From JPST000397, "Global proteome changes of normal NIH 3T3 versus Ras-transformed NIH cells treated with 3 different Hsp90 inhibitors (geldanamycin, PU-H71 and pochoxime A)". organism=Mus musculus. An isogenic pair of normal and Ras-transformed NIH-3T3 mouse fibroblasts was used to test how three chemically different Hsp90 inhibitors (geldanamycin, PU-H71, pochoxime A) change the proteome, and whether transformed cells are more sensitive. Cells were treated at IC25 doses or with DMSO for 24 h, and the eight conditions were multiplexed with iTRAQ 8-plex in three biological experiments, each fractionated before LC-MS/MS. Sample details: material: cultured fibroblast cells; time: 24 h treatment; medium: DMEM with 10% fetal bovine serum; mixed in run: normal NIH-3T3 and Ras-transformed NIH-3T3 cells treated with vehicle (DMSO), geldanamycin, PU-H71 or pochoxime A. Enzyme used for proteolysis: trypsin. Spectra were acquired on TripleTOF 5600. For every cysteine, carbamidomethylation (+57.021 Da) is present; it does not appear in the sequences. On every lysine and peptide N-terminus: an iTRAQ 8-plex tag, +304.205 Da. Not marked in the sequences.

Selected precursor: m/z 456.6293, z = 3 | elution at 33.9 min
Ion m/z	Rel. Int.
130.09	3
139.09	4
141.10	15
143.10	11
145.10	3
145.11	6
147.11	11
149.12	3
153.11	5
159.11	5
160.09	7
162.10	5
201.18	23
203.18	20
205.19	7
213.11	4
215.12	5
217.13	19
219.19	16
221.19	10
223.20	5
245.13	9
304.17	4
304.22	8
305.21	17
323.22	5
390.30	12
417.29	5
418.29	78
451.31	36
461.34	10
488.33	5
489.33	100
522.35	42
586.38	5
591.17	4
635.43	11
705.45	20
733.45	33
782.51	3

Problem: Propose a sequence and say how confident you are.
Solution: LAPFIAK
Confidence: strong
Lower-ranked matches: IAPFIAK (very weak)

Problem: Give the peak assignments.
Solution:
- y1, 451.31
- y2, 522.35
- y3, 635.43
- b1, 418.29
- b2, 489.33
- b3, 586.38
- b4, 733.45
- a1, 390.30
- a2, 461.34
- a4, 705.45
- whole tag, 305.21